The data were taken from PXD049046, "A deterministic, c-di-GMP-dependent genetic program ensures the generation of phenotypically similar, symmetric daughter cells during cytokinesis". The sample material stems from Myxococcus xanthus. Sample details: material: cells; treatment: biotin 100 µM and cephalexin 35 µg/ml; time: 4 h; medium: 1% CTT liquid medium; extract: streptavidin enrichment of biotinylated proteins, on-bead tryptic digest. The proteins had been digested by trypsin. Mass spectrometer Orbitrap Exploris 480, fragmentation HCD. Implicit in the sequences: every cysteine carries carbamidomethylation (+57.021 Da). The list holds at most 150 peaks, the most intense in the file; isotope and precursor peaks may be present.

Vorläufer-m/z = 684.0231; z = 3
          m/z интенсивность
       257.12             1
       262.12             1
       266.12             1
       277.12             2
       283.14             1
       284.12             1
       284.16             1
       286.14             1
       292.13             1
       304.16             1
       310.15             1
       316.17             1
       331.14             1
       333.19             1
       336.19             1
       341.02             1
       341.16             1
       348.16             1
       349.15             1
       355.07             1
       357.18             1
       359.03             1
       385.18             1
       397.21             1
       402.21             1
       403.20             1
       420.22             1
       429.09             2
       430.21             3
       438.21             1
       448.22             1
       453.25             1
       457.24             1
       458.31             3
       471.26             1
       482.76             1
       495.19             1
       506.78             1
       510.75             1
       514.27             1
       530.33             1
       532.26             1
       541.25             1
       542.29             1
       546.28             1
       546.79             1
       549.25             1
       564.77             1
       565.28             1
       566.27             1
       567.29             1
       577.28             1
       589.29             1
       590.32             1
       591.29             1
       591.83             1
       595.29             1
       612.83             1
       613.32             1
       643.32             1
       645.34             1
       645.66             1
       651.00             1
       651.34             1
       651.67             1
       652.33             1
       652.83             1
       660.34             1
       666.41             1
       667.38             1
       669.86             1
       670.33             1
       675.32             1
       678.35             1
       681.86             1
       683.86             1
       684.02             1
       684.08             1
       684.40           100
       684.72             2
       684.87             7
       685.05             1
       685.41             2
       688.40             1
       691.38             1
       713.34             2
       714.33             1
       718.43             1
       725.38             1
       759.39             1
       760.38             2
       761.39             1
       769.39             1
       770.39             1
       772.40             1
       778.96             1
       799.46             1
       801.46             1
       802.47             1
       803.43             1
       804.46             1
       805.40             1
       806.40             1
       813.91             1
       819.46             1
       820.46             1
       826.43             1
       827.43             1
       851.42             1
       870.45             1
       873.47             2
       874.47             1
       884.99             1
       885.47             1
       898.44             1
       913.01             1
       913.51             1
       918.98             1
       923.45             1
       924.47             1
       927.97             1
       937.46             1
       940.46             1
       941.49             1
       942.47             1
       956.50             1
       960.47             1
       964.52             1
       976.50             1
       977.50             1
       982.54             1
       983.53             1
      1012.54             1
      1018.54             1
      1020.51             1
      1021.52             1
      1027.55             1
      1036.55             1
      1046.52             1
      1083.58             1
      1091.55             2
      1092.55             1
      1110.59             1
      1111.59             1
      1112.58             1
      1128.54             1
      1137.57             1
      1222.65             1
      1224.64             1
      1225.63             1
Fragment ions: 310.15 y3 +HPG; 438.21 y4 +Q; 566.27 y5 +Q; 713.34 y6 +F; 357.18 y6 2+; 826.43 y7 +L; 940.46 y8 +N; 718.43 b7; 819.46 b8 +T; 982.54 b9 +Y; 1110.59 b10 +Q; 1224.64 b11 +N; 612.83 b11 2+; 923.45 y8-NH3; 960.47 y17-NH3 2+; 801.46 b8-H2O; 964.52 b9-H2O; 482.76 b9-H2O 2+; 546.79 b10-H2O 2+; 678.35 parent-NH3 3+; 684.02 parent 3+; 802.47 b8-H2O 13C; 820.46 b8 13C; 827.43 y7 13C; 1111.59 b10 13C; 1225.63 b11 13C
Ranking:
#1 IVTHPGLTYQNLFQQHPG (confidence 0.99)
Modifications: none; Chemical formula: C94H140N26O26; Calculated mass: 2049.0432 Da; Backbone bonds with an ion: 9 of 17; Specificity: one end was not made by the enzyme; Stretches of unproven order: I1-L7, H16-G18